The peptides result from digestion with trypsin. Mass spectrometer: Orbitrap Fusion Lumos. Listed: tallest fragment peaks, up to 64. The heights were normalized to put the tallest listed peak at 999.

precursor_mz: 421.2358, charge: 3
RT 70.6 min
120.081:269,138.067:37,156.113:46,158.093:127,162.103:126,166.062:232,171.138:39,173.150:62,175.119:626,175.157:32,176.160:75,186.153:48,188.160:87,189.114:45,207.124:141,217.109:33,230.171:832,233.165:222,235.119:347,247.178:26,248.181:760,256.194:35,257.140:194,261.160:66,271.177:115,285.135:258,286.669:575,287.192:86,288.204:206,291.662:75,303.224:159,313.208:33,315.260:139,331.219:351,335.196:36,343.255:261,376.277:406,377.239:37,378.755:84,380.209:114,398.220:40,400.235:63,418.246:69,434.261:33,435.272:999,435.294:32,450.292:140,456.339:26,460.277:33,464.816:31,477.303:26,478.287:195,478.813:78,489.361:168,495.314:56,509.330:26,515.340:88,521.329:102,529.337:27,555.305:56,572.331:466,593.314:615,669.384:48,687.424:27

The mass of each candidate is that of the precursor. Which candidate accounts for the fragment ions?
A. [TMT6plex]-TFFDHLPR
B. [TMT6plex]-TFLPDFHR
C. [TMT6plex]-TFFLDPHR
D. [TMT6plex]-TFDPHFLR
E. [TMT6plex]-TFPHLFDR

Best fit: D
b and y ions matched to peaks: 3 for A, 3 for B, 3 for C, 10 for D and 3 for E.

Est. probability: 99%
Fragment matches: immonium F at 120.081; y1-NH3 at 158.093; y1 at 175.119; int(PH-CO) at 207.124; intact tag at 230.171; int(FL-CO) at 233.165; int(PH) at 235.119; int(HF-CO) at 257.140; int(FL) at 261.160; y2-NH3 at 271.177; int(HF) at 285.135; y4++ at 286.669; y2 at 288.204; a1 at 303.224; b1 at 331.219; y5++ at 335.196; int(HFL) at 398.220; y3-NH3 at 418.246; y3 at 435.272; a2 at 450.292; b2-H2O at 460.277; b2 at 478.287; y4-NH3 at 555.305; y4 at 572.331; b3 at 593.314; y5 at 669.384